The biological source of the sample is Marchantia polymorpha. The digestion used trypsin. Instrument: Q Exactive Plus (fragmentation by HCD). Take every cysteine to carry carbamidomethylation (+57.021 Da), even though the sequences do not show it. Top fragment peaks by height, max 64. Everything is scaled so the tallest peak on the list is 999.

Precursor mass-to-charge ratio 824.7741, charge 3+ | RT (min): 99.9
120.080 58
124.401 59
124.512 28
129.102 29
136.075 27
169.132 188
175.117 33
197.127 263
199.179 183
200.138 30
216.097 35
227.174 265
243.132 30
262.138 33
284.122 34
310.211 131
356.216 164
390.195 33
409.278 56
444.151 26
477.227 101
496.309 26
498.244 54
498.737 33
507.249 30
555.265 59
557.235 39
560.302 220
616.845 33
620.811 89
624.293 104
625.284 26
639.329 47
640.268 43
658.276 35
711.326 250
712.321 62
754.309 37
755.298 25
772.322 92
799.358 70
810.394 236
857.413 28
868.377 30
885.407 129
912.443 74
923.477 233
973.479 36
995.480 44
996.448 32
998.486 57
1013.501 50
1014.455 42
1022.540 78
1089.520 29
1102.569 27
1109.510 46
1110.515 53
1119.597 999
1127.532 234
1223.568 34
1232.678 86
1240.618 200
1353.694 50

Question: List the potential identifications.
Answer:
1) LLEPADCITNILPVIVSFSQDK (0.99)

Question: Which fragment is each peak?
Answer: [(120.080, "imm(F)"), (129.102, "y1-H2O"), (169.132, "internal PV-CO"), (197.127, "internal PV"), (199.179, "a2"), (216.097, "internal TN"), (227.174, "b2"), (243.132, "internal LE"), (262.138, "y2"), (284.122, "internal PAD"), (310.211, "internal LPV"), (356.216, "b3"), (390.195, "y3"), (409.278, "internal PVIV"), (444.151, "internal PADC"), (477.227, "y4"), (496.309, "internal PVIVS"), (557.235, "internal PADCI"), (560.302, "y10^2"), (616.845, "y11^2"), (624.293, "y5"), (639.329, "b6"), (711.326, "y6"), (799.358, "b7"), (810.394, "y7"), (912.443, "b8"), (923.477, "y8"), (995.480, "b9-H2O"), (1022.540, "y9"), (1102.569, "y10-NH3"), (1110.515, "b10-NH3"), (1119.597, "y10"), (1127.532, "b10"), (1232.678, "y11"), (1240.618, "b11"), (1353.694, "b12")]

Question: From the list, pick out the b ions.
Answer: b2, b3, b6, b7, b8, b10, b11 and b12.